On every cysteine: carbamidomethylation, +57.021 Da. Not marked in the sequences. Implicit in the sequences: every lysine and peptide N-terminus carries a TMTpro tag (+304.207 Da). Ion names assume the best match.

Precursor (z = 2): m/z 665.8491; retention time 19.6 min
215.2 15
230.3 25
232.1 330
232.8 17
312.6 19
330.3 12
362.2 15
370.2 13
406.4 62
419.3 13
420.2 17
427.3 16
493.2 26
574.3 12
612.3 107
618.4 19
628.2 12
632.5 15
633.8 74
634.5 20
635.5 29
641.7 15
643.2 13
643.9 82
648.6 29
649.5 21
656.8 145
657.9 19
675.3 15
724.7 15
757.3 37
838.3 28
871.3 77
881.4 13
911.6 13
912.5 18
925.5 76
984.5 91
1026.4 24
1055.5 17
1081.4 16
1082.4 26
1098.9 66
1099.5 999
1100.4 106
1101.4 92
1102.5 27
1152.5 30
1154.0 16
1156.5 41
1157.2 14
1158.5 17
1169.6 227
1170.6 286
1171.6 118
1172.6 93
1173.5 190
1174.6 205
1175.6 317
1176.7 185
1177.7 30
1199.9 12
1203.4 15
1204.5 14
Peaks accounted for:
232.1,y2 +GR
838.3,y7
925.5,y8 +S
406.4,b1 +T
493.2,b2 +S
757.3,b4 +YT
871.3,b5 +N
984.5,b6 +L
1099.5,b7 +D
1156.5,b8 +G
1082.4,b7-NH3
656.8,prec-H2O++
1100.4,b7 13C
Candidate: TSYTNLDGR, probability 99%
Modified residues: only the fixed ones; Chemical formula: C50[13C]7H92N14[15N]2O20; Monoisotopic mass: 1329.6849 Da; Precursor mass error: -1.0 ppm; Share of listed intensity explained: 43%; Cleavages seen: 7 of 8; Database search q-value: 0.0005; Protein: 5-hydroxyisourate hydrolase (Urah, Q9CRB3); Protein positions: 43-51; Organism: Mus musculus; Order not shown by the fragments: Y3-T4

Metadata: The sample was prepared from Mus musculus. Mouse liver proteins digested with trypsin, peptides labelled with TMTpro 16-plex, pooled 1:1 across channels, C18 SPE; Orbitrap Eclipse LC-MS with hrMS2, SPS-MS3 or RTS-MS3 acquisition, with or without FAIMS. The sample: material: liver; mixed channels: liver from 8 mouse strains (129S1/SvImJ, A/J, C57BL/6J, CAST/EiJ, NOD/ShiLtJ, NZO/HlLtJ, PWK/PhJ, WSB/EiJ). Proteins were digested with trypsin. Measured on Orbitrap Eclipse (CID). Low-resolution MS/MS; allow 0.5 m/z on fragment masses.